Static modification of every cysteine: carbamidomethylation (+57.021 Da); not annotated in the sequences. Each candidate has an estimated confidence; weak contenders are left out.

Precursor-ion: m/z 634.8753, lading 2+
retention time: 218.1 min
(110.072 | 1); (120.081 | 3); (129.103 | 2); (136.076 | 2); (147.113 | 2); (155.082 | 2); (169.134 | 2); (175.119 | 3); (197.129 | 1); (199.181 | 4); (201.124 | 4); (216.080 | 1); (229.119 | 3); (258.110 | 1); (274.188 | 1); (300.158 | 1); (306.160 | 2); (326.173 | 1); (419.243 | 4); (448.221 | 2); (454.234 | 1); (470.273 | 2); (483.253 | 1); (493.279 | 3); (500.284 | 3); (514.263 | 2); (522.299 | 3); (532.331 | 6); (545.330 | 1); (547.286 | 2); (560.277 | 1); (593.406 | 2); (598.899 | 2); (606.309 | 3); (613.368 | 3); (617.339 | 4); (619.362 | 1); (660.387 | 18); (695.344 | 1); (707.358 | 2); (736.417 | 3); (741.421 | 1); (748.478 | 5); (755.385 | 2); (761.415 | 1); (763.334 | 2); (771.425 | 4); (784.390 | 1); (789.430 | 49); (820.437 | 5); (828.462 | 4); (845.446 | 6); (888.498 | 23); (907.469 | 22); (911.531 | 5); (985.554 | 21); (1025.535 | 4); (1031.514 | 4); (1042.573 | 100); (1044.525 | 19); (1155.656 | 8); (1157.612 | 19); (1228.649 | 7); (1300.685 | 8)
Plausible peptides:
  LLGPVEQILMR [99%]
Modified residues: none
Theoretical neutral mass: 1267.7322 Da
Error: +3.0 ppm
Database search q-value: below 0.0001
Protein: cAMP-dependent protein kinase regulatory subunit (BN1205_089740, A0A0F7UTU3)
Position in protein: 354-364
Observed mass: 1267.736 Da
Order not shown by the fragments: none
Fragment ions: 175.119 is y(1); 306.160 is y(2); 419.243 is y(3); 532.331 is y(4); 660.387 is y(5); 789.430 is y(6); 888.498 is y(7); 985.554 is y(8); 493.279 is y(8)^2+; 1042.573 is y(9); 1155.656 is y(10); 771.425 is y(6)-H2O; 199.181 is a(2); 155.082 is internal-GP; 169.134 is internal-PV-CO; 197.129 is internal-PV; 258.110 is internal-EQ; 326.173 is internal-PVE
Probable co-eluting peptide: VEAEGLAALHSLTACLSR (3+), giving 229.119 is b(2); 300.158 is b(3); 820.437 is y(7); 907.469 is y(8); 1044.525 is y(9); 1157.612 is y(10); 1228.649 is y(11)

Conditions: The study covers Homo sapiens and Toxoplasma gondii RH. Recorded for this sample: strain: RH AP2XII-1 mAID / AP2XI-2 mAID; material: infected human foreskin fibroblast cells; genotype: AP2XII-1 and AP2XI-2 conditional double knockdown (auxin-inducible degron); treatment: indole-3-acetic acid (AP2 depletion); time: 48 h; medium: DMEM with 10% fetal bovine serum. Protein digestion was performed with trypsin. Mass spectrometer used: Q Exactive HF.